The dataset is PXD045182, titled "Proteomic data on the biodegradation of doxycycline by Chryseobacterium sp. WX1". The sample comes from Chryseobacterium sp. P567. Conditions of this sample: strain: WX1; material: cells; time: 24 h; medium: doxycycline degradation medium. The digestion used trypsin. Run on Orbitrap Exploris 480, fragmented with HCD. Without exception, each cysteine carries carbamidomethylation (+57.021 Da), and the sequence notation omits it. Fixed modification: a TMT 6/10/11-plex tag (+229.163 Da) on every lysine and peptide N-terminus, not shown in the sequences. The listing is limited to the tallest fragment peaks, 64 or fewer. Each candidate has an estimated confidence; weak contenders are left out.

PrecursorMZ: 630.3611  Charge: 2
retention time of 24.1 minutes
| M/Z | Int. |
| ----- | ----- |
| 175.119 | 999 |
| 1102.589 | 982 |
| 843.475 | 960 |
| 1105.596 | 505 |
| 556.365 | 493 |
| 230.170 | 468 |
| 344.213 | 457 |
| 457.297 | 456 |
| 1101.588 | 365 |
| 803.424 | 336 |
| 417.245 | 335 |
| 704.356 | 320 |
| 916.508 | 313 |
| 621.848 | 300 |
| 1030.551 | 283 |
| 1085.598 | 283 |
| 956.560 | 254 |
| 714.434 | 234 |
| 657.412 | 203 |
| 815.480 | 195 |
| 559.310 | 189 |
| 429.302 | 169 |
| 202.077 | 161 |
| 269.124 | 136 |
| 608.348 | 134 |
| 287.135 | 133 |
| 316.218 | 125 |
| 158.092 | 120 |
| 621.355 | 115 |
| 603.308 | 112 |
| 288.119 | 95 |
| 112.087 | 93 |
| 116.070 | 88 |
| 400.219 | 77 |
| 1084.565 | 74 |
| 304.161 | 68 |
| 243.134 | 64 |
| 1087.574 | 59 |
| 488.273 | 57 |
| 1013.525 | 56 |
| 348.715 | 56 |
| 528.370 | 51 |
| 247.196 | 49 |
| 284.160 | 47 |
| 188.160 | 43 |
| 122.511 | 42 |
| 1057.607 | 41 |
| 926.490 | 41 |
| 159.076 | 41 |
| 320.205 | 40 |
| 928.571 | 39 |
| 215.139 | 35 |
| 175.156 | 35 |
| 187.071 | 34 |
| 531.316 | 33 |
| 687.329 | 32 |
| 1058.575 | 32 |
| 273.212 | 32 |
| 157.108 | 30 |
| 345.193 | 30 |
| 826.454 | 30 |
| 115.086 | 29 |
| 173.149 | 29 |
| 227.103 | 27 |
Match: NLVTGEIER (very high, 99%)
Mass error: -0.6 ppm; Intensity explained: 69%; Residues whose order the peaks leave open: none
Matched peaks: 112.087 = immonium R-NH3, 157.108 = y1-H2O, 158.092 = y1-NH3, 159.076 = int. TG, 175.119 = y1, 187.071 = int. GE, 215.139 = int. EI-CO, 230.170 = tag ion, 243.134 = int. EI, 287.135 = y2-NH3, 288.119 = int. TGE, 304.161 = y2, 316.218 = a1, 344.213 = b1, 400.219 = y3-NH3, 417.245 = y3, 429.302 = a2, 457.297 = b2, 528.370 = a3, 556.365 = b3, 603.308 = y5, 621.355 = precursor-H2O^2+, 621.848 = precursor-NH3^2+, 657.412 = b4, 687.329 = y6-NH3, 704.356 = y6, 714.434 = b5, 803.424 = y7, 815.480 = a6, 826.454 = b6-NH3, 843.475 = b6, 916.508 = y8, 928.571 = a7, 956.560 = b7, 1057.607 = a8, 1085.598 = b8